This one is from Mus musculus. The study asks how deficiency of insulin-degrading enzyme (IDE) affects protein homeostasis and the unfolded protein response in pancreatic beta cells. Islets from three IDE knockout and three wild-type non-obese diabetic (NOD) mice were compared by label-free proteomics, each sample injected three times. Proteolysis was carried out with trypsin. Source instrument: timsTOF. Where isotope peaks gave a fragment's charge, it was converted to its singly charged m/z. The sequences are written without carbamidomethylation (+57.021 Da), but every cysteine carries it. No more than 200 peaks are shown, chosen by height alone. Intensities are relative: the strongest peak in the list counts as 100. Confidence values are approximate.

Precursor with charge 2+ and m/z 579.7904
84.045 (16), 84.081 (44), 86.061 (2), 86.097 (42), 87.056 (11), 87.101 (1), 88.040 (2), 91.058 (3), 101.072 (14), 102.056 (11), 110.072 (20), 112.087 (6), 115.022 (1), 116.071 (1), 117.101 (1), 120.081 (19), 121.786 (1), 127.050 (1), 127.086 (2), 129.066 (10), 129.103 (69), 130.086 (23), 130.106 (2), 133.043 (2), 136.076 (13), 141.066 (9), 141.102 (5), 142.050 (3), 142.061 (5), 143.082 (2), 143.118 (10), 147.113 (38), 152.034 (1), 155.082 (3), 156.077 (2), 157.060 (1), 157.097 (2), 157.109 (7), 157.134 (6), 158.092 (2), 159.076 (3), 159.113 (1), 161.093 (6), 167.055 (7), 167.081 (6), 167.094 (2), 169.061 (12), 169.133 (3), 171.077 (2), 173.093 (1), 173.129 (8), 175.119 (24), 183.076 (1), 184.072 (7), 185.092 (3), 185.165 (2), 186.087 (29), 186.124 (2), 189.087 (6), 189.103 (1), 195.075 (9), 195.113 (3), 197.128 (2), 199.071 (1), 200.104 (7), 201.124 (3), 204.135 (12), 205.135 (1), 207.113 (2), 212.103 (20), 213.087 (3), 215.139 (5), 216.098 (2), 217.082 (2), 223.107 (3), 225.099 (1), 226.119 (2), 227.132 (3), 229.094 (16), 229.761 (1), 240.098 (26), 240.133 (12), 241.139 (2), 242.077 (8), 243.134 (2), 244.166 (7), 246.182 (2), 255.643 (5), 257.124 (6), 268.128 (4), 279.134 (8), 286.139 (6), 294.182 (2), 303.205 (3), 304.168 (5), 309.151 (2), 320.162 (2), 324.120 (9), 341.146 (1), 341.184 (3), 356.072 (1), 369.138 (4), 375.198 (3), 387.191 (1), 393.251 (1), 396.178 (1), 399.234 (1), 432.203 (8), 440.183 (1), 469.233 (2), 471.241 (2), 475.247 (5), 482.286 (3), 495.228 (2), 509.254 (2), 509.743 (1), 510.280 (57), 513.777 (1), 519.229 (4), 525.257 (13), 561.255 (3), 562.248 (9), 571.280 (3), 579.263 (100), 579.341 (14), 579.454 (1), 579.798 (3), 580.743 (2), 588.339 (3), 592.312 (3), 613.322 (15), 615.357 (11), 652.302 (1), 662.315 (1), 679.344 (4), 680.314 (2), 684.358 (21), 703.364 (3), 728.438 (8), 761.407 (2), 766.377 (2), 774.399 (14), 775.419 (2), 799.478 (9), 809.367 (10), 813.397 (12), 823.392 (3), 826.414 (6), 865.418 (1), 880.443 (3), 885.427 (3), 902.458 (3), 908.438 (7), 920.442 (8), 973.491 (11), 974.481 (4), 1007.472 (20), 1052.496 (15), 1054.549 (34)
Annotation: 84.045 -> imm(E-18), 84.081 -> imm(K-17), 86.097 -> imm(L/I), 87.101 -> imm(L/I) isotope, 88.040 -> imm(D), 101.072 -> imm(Q), 102.056 -> imm(E), 129.103 -> y1-18, 130.086 -> y1-17, 130.106 -> y1-18 isotope, 147.113 -> y1, 158.092 -> a2, 169.061 -> b2-17, 186.087 -> b2, 240.098 -> b3-17, 257.124 -> b3, 387.191 -> y3-17, 475.247 -> y4, 571.280 -> parent-17(2+), 588.339 -> y5, 703.364 -> y6, 774.399 -> y7, 865.418 -> b9-18, 885.427 -> y8-17, 902.458 -> y8, 973.491 -> y9
Best match: GQAQADLAQEK
Probability: 99%
Calculated mass: 1157.5677 Da | Precursor error: -1.2 ppm | Explained intensity: 31% | Backbone bonds with an ion: 7 of 10 | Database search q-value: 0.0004 | Protein: Nuclear mitotic apparatus protein 1 (Numa1, E9Q7G0) | Residues: 1001-1011 | Observed mass: 1157.566 Da | Order taken from the database: G1-Q2, A8-E10